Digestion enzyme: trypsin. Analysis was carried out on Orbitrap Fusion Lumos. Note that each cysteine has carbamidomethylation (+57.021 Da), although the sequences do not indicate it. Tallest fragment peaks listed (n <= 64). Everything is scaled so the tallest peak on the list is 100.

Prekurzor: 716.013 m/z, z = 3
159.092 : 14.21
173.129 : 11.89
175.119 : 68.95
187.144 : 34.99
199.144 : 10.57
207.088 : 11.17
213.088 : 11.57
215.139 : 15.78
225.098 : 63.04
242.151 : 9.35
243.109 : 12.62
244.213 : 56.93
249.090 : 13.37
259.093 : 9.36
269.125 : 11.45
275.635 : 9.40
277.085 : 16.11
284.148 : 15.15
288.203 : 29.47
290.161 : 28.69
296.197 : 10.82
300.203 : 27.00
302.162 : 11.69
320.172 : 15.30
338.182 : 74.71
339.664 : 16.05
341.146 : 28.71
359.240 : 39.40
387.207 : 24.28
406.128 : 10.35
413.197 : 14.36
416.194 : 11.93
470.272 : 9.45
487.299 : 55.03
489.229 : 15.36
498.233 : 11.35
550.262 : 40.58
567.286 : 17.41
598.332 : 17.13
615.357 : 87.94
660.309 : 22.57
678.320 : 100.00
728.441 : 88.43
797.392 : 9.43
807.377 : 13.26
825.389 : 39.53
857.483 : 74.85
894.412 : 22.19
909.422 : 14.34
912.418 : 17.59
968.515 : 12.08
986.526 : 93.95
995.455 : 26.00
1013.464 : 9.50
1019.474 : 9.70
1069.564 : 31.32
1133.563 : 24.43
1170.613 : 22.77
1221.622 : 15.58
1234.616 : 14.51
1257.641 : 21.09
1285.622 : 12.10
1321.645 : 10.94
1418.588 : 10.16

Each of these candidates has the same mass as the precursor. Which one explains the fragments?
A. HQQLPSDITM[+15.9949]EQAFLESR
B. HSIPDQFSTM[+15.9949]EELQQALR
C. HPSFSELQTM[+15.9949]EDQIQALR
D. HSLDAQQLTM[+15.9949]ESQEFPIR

Select B (HSIPDQFSTM[+15.9949]EELQQALR).

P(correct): 0.99
Fragment assignments:
- 175.12: y1
- 207.09: b2-H2O
- 213.09: PD internal
- 225.10: b2
- 242.15: LQ internal
- 249.09: TM[+15.9949] internal
- 259.09: EE internal
- 275.64: b5++
- 277.09: M[+15.9949]E internal
- 288.20: y2
- 320.17: b3-H2O
- 338.18: b3
- 339.66: b6++
- 341.15: PDQ internal
- 359.24: y3
- 406.13: M[+15.9949]EE internal
- 413.20: b7++
- 470.27: y4-NH3
- 487.30: y4
- 498.23: b9-H2O++
- 550.26: b5
- 567.29: y9++
- 598.33: y5-NH3
- 615.36: y5
- 660.31: b6-H2O
- 678.32: b6
- 728.44: y6
- 797.39: a7
- 807.38: b7-H2O
- 825.39: b7
- 857.48: y7
- 912.42: b8
- 968.52: y8-H2O
- 986.53: y8
- 995.46: b9-H2O
- 1013.46: b9
- 1069.56: y9-CH4SO
- 1133.56: y9
- 1170.61: y10-CH4SO
- 1234.62: y10
- 1257.64: y11-CH4SO
- 1321.65: y11
- 1418.59: b12